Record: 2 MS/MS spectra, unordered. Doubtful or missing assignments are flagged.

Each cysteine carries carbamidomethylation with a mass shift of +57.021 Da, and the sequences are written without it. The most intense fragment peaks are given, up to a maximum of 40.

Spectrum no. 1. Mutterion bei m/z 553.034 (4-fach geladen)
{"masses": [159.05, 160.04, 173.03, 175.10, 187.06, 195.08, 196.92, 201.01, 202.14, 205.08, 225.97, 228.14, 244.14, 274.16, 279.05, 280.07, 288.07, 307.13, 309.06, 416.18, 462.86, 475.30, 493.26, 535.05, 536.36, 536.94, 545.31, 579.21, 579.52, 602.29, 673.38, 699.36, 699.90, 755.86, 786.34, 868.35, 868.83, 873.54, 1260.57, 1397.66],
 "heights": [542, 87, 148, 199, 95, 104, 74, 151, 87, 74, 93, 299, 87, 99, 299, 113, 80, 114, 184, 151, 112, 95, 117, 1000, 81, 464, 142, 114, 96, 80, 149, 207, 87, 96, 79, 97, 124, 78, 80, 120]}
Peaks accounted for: y1 (175.10), y2 (288.07), y3 (416.18), y4 (545.31), y5 (673.38), y6 (786.34), y7 (873.54), y10 (1260.57), y11 (1397.66), y12 2+ (755.86), y14 2+ (868.83), y14 3+ (579.52), b2 (187.06), b9 2+ (475.30), a2 (159.05), b7 or y11 2+ (699.36)
Leading candidate: SVAESPQLHEEESLKEQLR
Est. probability: 99%
Mods: none
Elemental formula: C93H153N27O35
Calculated mass: 2208.1022 Da
Residues the ladder does not order: S1-V2, A3-S5, P6-Q7

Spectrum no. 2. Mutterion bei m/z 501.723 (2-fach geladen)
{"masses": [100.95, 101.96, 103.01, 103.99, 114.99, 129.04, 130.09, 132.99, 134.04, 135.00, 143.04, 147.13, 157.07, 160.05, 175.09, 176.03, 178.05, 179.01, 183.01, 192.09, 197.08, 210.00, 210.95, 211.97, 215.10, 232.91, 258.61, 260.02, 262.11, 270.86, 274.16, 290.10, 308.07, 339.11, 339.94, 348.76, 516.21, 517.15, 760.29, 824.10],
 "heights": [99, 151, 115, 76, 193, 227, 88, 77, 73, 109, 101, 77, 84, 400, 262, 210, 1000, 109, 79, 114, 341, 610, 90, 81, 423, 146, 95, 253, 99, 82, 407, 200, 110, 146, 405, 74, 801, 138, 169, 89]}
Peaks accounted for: y1 (175.09), y2 (290.10), y4 (516.21), y4 2+ (258.61), y6 (760.29), y1-H2O (157.07), a1 (101.96), a2 (215.10), y4 isotope (517.15)
Leading candidate: EIEDPEDR
Est. probability: 65%
Could also be: other [35%]

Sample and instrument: Protein digestion was performed with trypsin. Ion dissociation was performed by HCD. Low-resolution MS/MS; allow 0.5 m/z on fragment masses.